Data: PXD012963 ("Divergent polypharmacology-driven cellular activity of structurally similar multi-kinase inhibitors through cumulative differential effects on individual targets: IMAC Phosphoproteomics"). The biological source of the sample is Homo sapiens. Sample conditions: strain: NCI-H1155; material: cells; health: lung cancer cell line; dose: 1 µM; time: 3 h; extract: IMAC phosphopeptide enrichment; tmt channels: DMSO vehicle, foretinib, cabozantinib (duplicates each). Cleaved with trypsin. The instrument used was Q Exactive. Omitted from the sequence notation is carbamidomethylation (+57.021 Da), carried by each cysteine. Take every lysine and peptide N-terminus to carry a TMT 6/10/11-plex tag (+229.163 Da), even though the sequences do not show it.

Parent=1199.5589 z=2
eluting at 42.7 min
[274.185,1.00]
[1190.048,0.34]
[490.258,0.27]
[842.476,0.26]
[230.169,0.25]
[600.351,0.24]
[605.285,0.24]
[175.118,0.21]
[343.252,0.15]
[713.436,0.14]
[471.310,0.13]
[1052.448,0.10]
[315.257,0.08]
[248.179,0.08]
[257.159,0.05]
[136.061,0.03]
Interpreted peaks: 175.118 -> y1, 230.169 -> cleaved tag, 257.159 -> y2-NH3, 274.185 -> y2, 315.257 -> a1, 343.252 -> b1, 471.310 -> b2, 490.258 -> y4, 600.351 -> b3, 605.285 -> y5, 713.436 -> b4, 842.476 -> b5, 1052.448 -> y10
Rank 1: LQELESCSGLGSTSDDTDVR, probability 0.99
Mods: only the fixed ones
Error: -5.7 ppm
Intensity explained: 87%
Cleavages seen: 10 of 19
Taxon: Homo sapiens
Precursor neutral mass: 2397.103 Da
Order not shown by the fragments: S6-L10, G11-D15, T17-D18